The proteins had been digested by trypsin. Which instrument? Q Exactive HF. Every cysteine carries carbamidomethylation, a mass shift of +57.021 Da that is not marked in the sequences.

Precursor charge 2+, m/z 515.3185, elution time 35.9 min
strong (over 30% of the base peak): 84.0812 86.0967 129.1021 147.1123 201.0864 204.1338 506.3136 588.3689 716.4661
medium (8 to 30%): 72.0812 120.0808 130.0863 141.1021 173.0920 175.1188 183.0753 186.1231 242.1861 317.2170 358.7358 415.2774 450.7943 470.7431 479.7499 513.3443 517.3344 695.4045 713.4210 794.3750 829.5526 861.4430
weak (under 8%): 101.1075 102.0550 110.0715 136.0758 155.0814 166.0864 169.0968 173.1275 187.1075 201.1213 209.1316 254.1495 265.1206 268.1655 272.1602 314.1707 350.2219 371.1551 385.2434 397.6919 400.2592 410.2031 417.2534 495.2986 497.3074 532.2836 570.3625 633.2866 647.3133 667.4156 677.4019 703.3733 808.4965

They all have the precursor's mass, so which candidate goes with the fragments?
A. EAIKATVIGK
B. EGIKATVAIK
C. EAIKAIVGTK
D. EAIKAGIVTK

Candidate A. Matched fragment ions of the b and y series: 13 for A, 2 for B, 10 for C and 10 for D.

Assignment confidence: 99%
Fragment annotation:
  72.08 immonium V
  84.08 immonium K-NH3
  86.10 immonium L/I
  101.11 immonium K
  102.06 a1
  129.10 y1-H2O
  130.09 y1-NH3
  147.11 y1
  173.09 a2
  173.13 TV-CO internal
  183.08 b2-H2O
  186.12 y2-H2O
  187.11 y2-NH3
  201.09 b2
  201.12 TV internal
  204.13 y2
  242.19 IK internal
  254.15 ATV-H2O internal
  272.16 ATV internal
  314.17 b3
  317.22 y3
  350.22 y7-NH3^2
  358.74 y7^2
  385.24 ATVI internal
  415.28 y8^2
  450.79 y9^2
  506.31 p-H2O^2
  517.33 y5
  570.36 y6-H2O
  588.37 y6
  695.40 b7-H2O
  713.42 b7
  716.47 y7
  808.50 b8-H2O
  829.55 y8